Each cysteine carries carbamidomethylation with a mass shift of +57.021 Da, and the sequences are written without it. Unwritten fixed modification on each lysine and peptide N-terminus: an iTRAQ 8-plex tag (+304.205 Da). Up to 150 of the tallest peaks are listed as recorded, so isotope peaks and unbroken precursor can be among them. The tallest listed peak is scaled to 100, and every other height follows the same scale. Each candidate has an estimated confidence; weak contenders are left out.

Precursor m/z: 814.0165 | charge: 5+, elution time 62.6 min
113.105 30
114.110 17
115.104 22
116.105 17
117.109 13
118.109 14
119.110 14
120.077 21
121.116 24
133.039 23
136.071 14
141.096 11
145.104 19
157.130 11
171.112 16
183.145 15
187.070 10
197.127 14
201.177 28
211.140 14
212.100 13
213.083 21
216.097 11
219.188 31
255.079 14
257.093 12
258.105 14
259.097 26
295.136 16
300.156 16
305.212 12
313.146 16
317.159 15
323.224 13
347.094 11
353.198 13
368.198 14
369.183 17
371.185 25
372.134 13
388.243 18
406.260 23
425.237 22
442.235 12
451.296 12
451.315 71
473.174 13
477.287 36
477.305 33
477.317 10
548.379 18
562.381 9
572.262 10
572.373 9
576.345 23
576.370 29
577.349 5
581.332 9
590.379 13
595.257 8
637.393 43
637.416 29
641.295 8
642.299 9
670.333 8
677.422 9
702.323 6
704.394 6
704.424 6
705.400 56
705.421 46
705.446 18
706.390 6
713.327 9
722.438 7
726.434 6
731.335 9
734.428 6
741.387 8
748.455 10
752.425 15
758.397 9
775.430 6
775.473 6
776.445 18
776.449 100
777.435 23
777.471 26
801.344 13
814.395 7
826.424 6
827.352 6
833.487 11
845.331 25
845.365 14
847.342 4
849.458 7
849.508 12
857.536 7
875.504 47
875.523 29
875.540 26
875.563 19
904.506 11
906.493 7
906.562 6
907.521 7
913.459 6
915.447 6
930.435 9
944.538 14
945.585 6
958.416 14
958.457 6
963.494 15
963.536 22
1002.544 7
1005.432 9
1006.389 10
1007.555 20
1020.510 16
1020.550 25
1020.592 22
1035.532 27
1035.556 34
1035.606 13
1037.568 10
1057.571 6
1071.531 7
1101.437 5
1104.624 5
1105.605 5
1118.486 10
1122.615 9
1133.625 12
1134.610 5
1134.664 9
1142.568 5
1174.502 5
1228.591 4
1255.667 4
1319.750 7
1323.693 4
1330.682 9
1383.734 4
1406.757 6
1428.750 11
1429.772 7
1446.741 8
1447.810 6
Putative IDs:
- TAVEAVCPNTVSCADILALGAEISSVLGGGPDWK - fairly confident, 90%
PTMs: only the fixed ones | Chemical formula: C163[13C]14H289N45[15N]2O57S2 | Error: -13.5 ppm | Bonds covered: 19 of 33 | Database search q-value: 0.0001 | Protein: peroxidase (Ahy_B04g069830, A0A444ZDP0) | Species: Arachis hypogaea | Measured neutral mass: 4065.046 Da
Interpreted peaks:
* 113.11 = reporter ion
* 114.11 = reporter ion
* 115.10 = reporter ion
* 116.11 = reporter ion
* 117.11 = reporter ion
* 118.11 = reporter ion
* 119.11 = reporter ion
* 121.12 = reporter ion
* 300.16 = int AVE
* 305.21 = cleaved tag
* 368.20 = y3-17^2
* 372.13 = int CPN
* 406.26 = b1
* 425.24 = y4^2
* 451.32 = y1
* 477.31 = b2
* 548.38 = a3
* 576.37 = b3
* 637.39 = y2
* 705.40 = b4
* 748.46 = a5
* 752.43 = y3
* 776.45 = b5
* 875.52 = b6
* 906.49 = y5
* 963.54 = y6
* 1002.54 = y7-18
* 1007.56 = a7
* 1020.55 = y7
* 1035.56 = b7
* 1037.57 = y18^2
* 1133.63 = y8
* 1319.75 = y10
* 1330.68 = b10-17
* 1406.76 = y11
* 1428.75 = b11-18
* 1446.74 = b11

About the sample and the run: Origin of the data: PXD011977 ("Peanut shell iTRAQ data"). Sampled organism(s): Arachis hypogaea. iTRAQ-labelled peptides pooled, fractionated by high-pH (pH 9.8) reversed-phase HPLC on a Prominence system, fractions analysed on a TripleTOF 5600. Conditions of this sample: run type: fraction series; material: shell; extract: high-pH reversed-phase peptide fraction; itraq channels: mixed treatment conditions. Enzyme used for proteolysis: trypsin. Instrument | TripleTOF 5600.